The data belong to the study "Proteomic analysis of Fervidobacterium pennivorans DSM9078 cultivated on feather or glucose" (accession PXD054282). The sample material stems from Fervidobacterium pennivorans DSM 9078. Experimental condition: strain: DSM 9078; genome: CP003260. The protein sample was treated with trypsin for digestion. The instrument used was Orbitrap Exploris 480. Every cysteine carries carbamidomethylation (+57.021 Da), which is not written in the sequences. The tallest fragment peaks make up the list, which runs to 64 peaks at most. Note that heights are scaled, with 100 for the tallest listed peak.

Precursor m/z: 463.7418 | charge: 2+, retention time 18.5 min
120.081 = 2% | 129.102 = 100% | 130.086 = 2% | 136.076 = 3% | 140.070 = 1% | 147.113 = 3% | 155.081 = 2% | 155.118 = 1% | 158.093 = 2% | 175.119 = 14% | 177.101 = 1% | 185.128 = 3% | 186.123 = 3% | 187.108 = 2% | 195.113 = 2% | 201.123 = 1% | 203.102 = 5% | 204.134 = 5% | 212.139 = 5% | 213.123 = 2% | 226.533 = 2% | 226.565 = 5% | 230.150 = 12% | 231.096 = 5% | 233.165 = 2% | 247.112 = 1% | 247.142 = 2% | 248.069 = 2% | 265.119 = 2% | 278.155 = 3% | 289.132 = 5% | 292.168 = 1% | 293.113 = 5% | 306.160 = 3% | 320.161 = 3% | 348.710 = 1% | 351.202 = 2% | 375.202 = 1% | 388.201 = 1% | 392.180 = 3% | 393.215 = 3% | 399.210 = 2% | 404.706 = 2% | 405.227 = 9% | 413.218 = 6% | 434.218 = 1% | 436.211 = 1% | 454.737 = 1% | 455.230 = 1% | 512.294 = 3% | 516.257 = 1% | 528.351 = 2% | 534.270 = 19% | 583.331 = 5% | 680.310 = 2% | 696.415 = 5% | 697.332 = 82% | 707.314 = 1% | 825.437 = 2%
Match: TKYEVMR
P(correct): 99%
PTMs: none
Matched intensity: 51%
Bond coverage: 6 of 6
Taxon: Fervidobacterium pennivorans
Measured neutral mass: 925.469 Da
Residues whose order the peaks leave open: none
Labelled peaks: 136.08 -> imm Y; 158.09 -> y1-NH3; 175.12 -> y1; 212.14 -> b2-H2O; 213.12 -> b2-NH3; 230.15 -> b2; 265.12 -> YE-CO internal; 289.13 -> y2-NH3; 293.11 -> YE internal; 306.16 -> y2; 375.20 -> b3-H2O; 388.20 -> y3-NH3; 392.18 -> YEV internal; 393.22 -> b3; 404.71 -> y6-NH3++; 405.23 -> y3; 413.22 -> y6++; 454.74 -> prec-H2O++; 455.23 -> prec-NH3++; 516.26 -> y4-H2O; 534.27 -> y4; 680.31 -> y5-NH3; 697.33 -> y5; 825.44 -> y6